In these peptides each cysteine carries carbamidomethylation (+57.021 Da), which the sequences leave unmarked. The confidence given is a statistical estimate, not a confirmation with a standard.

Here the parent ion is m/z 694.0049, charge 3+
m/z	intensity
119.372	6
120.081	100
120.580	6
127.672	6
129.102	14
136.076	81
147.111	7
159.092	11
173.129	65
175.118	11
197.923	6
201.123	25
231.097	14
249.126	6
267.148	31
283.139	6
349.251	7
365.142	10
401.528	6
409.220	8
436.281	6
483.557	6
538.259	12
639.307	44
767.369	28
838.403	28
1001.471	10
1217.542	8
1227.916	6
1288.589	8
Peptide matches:
* TVSYNILADTYAQTEFSR at M+1 (fair)
* TVSYN(deam)ILADTYAQTEFSR (speculative)
A deamidated peptide is hard to tell from a heavier isotope of the unmodified one.
Protein match: 2',5'-phosphodiesterase 12 (PDE12, Q6L8Q7); Residues: 297-314; Measured neutral mass: 2078.993 Da (M+1 peak)
Labelled peaks (top candidate):
ion	m/z
y1	175.12
y3	409.22
y4	538.26
y5	639.31
y6	767.37
y7	838.40
y8	1001.47
y10	1217.54
y11	1288.59
b2	201.12
a2	173.13
internal TE	231.10
internal SYN	365.14
F immonium	120.08
Y immonium	136.08

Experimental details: The sample derives from Homo sapiens. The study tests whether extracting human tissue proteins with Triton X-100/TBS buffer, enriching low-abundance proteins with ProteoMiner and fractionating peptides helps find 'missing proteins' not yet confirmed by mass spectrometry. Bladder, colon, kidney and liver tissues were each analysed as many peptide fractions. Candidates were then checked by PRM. The sample: material: liver tissue; method: LC-MS/MS, Q Exactive HF. Proteolysis was carried out with trypsin. Peptide fragmentation: HCD.